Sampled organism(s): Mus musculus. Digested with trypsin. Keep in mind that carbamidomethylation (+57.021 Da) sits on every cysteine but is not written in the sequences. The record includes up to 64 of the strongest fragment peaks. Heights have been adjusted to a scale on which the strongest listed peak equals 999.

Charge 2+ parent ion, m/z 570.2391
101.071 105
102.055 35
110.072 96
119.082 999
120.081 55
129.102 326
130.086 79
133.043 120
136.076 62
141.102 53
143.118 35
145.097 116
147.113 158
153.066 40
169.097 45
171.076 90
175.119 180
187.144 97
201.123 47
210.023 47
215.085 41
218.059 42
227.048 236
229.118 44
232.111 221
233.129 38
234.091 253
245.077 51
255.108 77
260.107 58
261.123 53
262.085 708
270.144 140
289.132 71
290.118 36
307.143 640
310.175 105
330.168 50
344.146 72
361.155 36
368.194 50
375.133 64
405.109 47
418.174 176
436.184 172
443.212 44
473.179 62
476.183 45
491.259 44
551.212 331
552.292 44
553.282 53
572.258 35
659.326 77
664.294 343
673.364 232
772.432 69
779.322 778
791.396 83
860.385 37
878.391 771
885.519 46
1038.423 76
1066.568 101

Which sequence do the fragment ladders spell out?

For precursor m/z 570.2391 and charge 2+: neutral mass 1138.464 Da.

Beginning at water plus a proton (19.018), read the y ions from the C-terminus:
y1 147.113: +128.095 = K
y2 307.143: +160.030 = C(+57.02)
y3 436.184: +129.041 = E
y4 551.212: +115.028 = D
y5 664.294: +113.082 = L/I
y6 779.322: +115.028 = D
y7 878.391: +99.069 = V
y8 1038.423: +160.032 = C(+57.02)
Gap from the last y ion to MH+: 101.05 = T

b series, read from the N-terminus, starting from a proton (1.007):
b2 262.085: +261.078 = a gap that fits C(+57.02) + T, or M(+15.99) + N (order open)
b3 361.155: +99.070 = V
b4 476.183: +115.028 = D

The spectrum is assigned to TCVDIDECK, calculated mass 1138.463 Da. Note that the steps do not separate L from I.

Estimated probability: 99%
Explained peaks:
m/z 779.322: y6
m/z 878.391: y7
m/z 262.085: b2
m/z 307.143: y2
m/z 664.294: y5
m/z 551.212: y4
m/z 129.102: y1-18
m/z 234.091: a2
m/z 232.111: CV-28 internal
m/z 418.174: y3-18
m/z 436.184: y3
m/z 147.113: y1
m/z 133.043: imm(C(cam))
m/z 130.086: y1-17
m/z 1038.423: y8
m/z 344.146: DID internal
m/z 289.132: y2-18
m/z 375.133: CVD internal
m/z 260.107: CV internal
m/z 245.077: DE internal
m/z 405.109: DEC internal
m/z 201.123: DI-28 internal
m/z 476.183: b4
m/z 443.212: VDID internal
m/z 229.118: DI internal
m/z 860.385: y7-18
m/z 290.118: y2-17
m/z 361.155: b3
m/z 102.055: imm(E)